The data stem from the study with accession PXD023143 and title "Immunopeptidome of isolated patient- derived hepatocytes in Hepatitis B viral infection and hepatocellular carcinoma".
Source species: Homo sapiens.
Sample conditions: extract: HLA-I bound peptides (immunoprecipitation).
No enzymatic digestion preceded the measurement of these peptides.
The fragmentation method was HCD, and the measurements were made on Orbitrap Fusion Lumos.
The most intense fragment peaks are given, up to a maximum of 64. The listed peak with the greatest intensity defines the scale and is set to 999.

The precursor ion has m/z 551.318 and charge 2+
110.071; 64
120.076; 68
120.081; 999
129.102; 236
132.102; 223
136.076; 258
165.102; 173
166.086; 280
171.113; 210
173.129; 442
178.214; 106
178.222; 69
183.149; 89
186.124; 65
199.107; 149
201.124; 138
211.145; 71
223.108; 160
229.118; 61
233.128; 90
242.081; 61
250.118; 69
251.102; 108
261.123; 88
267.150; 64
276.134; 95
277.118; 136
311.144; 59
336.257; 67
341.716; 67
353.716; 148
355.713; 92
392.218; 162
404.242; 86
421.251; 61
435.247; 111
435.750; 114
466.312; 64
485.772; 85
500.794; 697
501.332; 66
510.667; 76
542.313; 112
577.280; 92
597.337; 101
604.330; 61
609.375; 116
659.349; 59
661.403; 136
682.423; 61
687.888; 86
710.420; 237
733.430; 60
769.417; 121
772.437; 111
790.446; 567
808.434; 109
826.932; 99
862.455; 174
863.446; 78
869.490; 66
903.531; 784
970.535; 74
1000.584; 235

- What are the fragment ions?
  132.102 [y1] | 392.218 [y3] | 661.403 [y5] | 790.446 [y6] | 903.531 [y7] | 1000.584 [y8] | 500.794 [y8^2] | 199.107 [b2] | 597.337 [b5] | 710.420 [b6] | 355.713 [b6^2] | 404.242 [b7^2] | 970.535 [b8] | 485.772 [b8^2] | 772.437 [y6-H2O] | 171.113 [a2] | 682.423 [a6] | 542.313 [p-H2O^2] | 183.149 [internal-PI-CO] | 211.145 [internal-PI] | 233.128 [internal-PY-CO] | 261.123 [internal-PY] | 609.375 [internal-PIERI] | 136.076 [imm(Y)]

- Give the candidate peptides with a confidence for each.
  TPIERIPYL, near certain

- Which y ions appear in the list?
  y1, y3, y5, y6, y7 and y8.

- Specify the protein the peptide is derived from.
  AT-rich interactive domain-containing protein 5B (ARID5B, Q14865), residues 337 to 345.